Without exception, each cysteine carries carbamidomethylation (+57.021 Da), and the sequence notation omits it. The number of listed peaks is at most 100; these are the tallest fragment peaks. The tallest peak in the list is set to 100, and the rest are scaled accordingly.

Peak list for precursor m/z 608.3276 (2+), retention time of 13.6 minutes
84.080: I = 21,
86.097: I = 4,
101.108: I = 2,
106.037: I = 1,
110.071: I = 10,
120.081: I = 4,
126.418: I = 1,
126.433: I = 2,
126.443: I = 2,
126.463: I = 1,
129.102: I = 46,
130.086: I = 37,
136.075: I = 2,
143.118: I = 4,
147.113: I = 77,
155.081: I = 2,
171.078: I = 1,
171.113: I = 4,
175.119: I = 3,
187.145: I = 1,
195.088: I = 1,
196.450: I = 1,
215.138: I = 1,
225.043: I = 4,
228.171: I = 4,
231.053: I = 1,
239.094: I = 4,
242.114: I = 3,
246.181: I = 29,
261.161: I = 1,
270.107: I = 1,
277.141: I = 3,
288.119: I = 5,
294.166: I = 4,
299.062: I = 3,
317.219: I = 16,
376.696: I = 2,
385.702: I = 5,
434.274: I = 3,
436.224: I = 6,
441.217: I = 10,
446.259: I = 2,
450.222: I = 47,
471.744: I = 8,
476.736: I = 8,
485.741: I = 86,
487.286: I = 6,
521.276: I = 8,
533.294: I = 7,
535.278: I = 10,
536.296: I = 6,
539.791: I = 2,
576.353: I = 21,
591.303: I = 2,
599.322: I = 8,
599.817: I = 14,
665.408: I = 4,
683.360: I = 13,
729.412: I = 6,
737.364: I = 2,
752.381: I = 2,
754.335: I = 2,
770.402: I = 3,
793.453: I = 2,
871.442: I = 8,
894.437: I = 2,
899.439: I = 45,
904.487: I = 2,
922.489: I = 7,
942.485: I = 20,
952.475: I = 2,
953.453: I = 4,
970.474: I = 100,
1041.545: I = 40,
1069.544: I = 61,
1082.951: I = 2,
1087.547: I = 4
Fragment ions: {"84.080": "Imm-K-NH3", "86.097": "Imm-L/I", "101.108": "Imm-K", "110.071": "Imm-H", "120.081": "Imm-F", "129.102": "y_1-H2O", "130.086": "y_1-NH3", "143.118": "AV-CO internal", "147.113": "y_1", "171.113": "AV internal", "228.171": "y_2-H2O", "246.181": "y_2", "261.161": "LF internal", "270.107": "SEA-H2O internal", "277.141": "b_2-NH3", "288.119": "SEA internal", "294.166": "b_2", "317.219": "y_3", "376.696": "b_6-H2O++", "385.702": "b_6++", "441.217": "b_7-H2O++", "446.259": "y_4", "450.222": "b_7++", "476.736": "b_8-H2O++", "485.741": "b_8++", "533.294": "y_5", "535.278": "b_9++", "536.296": "b_4", "539.791": "y_9++", "599.322": "precursor-H2O++", "599.817": "precursor-NH3++", "683.360": "b_5", "752.381": "b_6-H2O", "770.402": "b_6", "793.453": "y_7", "871.442": "a_7", "899.439": "b_7", "904.487": "y_8-H2O", "922.489": "y_8", "942.485": "a_8", "952.475": "b_8-H2O", "953.453": "b_8-NH3", "970.474": "b_8", "1041.545": "a_9", "1069.544": "b_9"}
Leading candidate: HRELFSEAVK
Est. probability: 0.99
Could also be: none
Formula: C54H86N16O16
Bonds covered: 9 of 9
Source protein: TPR domain protein (SMACR_09518, A0A8S8ZQ85)
Protein positions: 404-413
Species: Sordaria macrospora
Observed mass: 1214.641 Da

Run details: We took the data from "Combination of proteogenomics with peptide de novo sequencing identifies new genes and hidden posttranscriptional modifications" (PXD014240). Organism of origin: Sordaria macrospora. Sample details: strain: R19027 (wild type); genotype: wild type; genome: PRJNA391581; material: mycelium; time: 7 days; medium: BMM liquid medium; method: trypsin digestion, pH 8. Digest: trypsin.